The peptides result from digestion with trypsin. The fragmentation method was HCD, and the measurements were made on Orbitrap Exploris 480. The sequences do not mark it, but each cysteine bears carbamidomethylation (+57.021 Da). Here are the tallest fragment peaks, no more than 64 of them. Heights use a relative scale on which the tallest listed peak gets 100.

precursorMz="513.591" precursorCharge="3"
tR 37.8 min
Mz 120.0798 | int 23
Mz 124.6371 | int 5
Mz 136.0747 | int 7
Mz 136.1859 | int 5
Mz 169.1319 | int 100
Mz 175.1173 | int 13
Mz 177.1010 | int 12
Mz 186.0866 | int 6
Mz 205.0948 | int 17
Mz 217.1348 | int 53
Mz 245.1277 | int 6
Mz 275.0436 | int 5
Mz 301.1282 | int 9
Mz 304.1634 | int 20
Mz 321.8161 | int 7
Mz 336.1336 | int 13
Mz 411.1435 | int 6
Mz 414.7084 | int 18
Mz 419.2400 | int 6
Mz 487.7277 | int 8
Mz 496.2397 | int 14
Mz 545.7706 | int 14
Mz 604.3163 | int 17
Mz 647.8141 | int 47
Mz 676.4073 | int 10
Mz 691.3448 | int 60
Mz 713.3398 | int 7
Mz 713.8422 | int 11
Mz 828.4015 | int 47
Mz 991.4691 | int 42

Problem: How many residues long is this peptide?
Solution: 13 residues long.

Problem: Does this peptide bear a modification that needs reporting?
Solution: Negative.

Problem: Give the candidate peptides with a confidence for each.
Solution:
#1 LMGFVYHSGQLMR 0.99

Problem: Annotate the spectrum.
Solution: [(120.0798, "imm(F)"), (136.0747, "imm(Y)"), (175.1173, "y1"), (177.1010, "GF-CO internal"), (186.0866, "GQ internal"), (205.0948, "GF internal"), (217.1348, "a2"), (245.1277, "b2"), (301.1282, "YH internal"), (304.1634, "GFV internal"), (336.1336, "MGF internal"), (414.7084, "y7^2"), (419.2400, "y3"), (487.7277, "b9-H2O^2"), (496.2397, "y8^2"), (545.7706, "y9^2"), (604.3163, "y5"), (647.8141, "y11^2"), (691.3448, "y6"), (713.3398, "y12^2"), (713.8422, "y12^2+i"), (828.4015, "y7"), (991.4691, "y8")]

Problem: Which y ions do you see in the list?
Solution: y1, y3, y5, y6, y7, y8, y9, y11 and y12.

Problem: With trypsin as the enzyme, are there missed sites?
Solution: There are none.

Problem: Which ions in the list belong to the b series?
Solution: b2.